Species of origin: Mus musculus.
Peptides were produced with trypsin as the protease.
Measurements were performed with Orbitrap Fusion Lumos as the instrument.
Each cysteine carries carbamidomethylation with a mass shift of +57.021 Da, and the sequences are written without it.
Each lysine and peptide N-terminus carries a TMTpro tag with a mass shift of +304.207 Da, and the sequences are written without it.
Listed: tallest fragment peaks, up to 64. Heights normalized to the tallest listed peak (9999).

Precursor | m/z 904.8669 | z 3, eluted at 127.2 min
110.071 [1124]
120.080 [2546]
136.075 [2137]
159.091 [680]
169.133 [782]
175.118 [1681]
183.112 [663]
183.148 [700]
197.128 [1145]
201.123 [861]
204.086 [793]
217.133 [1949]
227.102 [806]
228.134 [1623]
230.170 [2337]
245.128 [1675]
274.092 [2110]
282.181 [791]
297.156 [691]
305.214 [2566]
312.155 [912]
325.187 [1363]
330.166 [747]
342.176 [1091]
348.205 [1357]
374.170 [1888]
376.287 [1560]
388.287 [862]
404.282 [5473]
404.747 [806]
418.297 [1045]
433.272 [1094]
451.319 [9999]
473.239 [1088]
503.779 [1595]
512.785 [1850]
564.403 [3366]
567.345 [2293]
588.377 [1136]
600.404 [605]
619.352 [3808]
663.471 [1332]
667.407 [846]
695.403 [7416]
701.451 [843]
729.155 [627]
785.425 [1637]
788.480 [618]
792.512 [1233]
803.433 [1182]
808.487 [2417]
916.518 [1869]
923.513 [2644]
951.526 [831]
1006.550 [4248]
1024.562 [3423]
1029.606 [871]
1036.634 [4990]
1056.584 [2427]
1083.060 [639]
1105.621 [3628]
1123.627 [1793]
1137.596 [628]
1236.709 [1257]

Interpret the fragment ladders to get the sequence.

The precursor ion (m/z 904.8669, charge 3+) has a neutral mass of 2711.579 Da.

y series read C-terminus first; origin at water plus a proton (19.018):
y1 451.319: +432.301 = K(+304.21)
y2 564.403: +113.084 = L/I
y3 663.471: +99.068 = V
y4 792.512: +129.041 = E
y6 1036.634: +244.122 = a gap consistent with F + P, or L/I + M
Interval from the last y ion to the full peptide (MH+): 1675.95 = a gap that this step does not resolve

b series (read from the N-terminus; start 1.007, a proton):
b1 404.282: +403.275 = V with the terminal +304.21
b2 567.345: +163.063 = Y
b3 695.403: +128.058 = Q
b4 808.487: +113.084 = L/I
b5 923.513: +115.026 = D
b6 1024.562: +101.049 = T
b7 1123.627: +99.065 = V
b8 1236.709: +113.082 = L/I

Joining the ladders at b 1236.709 and y 1036.634: 440.25 = a gap that this step does not resolve

From these steps alone: VYQLDTVL{440.25}{244.122}EVLK. L is written for L/I.

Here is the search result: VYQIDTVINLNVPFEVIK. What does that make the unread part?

Gap 440.25 -> NLNV (440.238)
Gap 244.122 -> PF (244.121)
The whole peptide comes to 2711.576 Da, against 2711.579 measured.

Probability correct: 0.99
Assignments: imm. F 120.080 | imm. Y 136.075 | int(VP-CO) 169.133 | int(TV-H2O) 183.112 | int(VP) 197.128 | int(TV) 201.123 | int(PF-CO) 217.133 | int(IN) 228.134 | int(PF) 245.128 | tag ion 305.214 | int(IDT-H2O) 312.155 | int(IDT) 330.166 | int(NLN) 342.176 | int(PFE) 374.170 | a1 376.287 | b1 404.282 | y1 451.319 | int(VPFE) 473.239 | y2 564.403 | b2 567.345 | y3 663.471 | a3 667.407 | b3 695.403 | y4 792.512 | b4 808.487 | b5 923.513 | b6-H2O 1006.550 | b6 1024.562 | y6 1036.634 | b7-H2O 1105.621 | b7 1123.627 | b8 1236.709